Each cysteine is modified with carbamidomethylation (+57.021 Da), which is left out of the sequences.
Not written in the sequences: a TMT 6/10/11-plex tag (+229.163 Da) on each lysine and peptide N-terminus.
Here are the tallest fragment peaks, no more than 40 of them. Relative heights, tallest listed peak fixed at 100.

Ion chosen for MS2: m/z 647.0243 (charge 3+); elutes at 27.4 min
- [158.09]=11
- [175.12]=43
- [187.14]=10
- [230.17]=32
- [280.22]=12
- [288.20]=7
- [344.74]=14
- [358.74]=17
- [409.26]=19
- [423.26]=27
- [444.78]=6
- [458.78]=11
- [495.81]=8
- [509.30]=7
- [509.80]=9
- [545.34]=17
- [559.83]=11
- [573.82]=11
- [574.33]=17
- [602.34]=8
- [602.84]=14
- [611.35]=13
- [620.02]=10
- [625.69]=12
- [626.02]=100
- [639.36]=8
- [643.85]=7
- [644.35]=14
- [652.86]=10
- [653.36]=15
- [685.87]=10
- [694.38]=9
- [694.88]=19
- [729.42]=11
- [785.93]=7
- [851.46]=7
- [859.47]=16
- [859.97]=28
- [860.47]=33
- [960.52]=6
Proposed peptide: KEEATEGTM[Oxidation]VTLR 99%
Calculated monoisotopic mass: 1938.0498 Da
Precursor error: +0.7 ppm
Matched intensity: 37%
Bond coverage: 9 of 12
Protein: Obscurin (Obscn, A2AAJ9)
Location: 4403-4415
Precursor neutral mass: 1938.051 Da
Explained peaks:
175.12: y1
288.20: y2
358.74: b2++
423.26: b3++
458.78: b4++
509.30: b5++
573.82: b6++
602.34: b7++
652.86: b8++
158.09: y1-NH3
729.42: y7-CH4SO
643.85: b8-H2O++
625.69: parent-CH4SO+++
230.17: tag ion
509.80: b5++ isotope
653.36: b8++ isotope

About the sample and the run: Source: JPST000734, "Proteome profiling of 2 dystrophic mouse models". The sample material stems from Mus musculus. Recorded for this sample: strain: C57BL/6 background; material: tibialis anterior muscle; health: mixed: healthy and Duchenne muscular dystrophy models; multiplexed genotypes: wild type, mdx, mdx52 (3 mice each); fraction: IEF fraction 67. Proteolytic enzyme: trypsin. Spectra were recorded on Q Exactive using HCD fragmentation.